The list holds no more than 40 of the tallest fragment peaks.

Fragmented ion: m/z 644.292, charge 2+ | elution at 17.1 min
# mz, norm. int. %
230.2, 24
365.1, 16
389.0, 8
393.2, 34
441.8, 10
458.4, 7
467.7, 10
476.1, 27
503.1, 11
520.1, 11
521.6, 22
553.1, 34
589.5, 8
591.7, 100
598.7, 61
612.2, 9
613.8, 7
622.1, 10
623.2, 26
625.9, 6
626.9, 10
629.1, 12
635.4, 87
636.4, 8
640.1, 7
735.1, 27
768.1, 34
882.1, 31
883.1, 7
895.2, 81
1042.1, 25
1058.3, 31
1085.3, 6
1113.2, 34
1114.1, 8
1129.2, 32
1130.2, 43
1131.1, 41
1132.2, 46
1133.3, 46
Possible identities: {"(tmt)-YC(cam)SQNC(cam)AR": 0.99}
Mods: a TMT 6/10/11-plex tag on the N-terminus, carbamidomethylation on C2 and carbamidomethylation on C6; Chemical formula: C48[13C]4H83N16[15N]O17S2; Calculated mass: 1286.5699 Da; Backbone bonds with an ion: 7 of 7; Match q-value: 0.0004; From protein: Lethal(3)malignant brain tumor-like protein 3 (L3mbtl3, Q8BLB7)
Fragment annotation: precursor-H2O++ (635.4), y7 (895.2), b7 (1113.2), b1 (393.2), b2 (553.1), b4 (768.1), b5 (882.1), y6 (735.1), b6 (1042.1), a1 (365.1), y4-NH3 (503.1), y4 (520.1), b3-H2O (622.1), a3 (612.2), b7 13C (1114.1), y3-NH3 (389.0), b5 13C (883.1), b3 (640.1), a7 (1085.3)

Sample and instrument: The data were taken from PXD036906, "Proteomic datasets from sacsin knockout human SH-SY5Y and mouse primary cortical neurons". Species sampled: Mus musculus. The protein sample was treated with trypsin for digestion. Fragmentation mode: CID. MS2 resolution: low (0.5 m/z tolerance).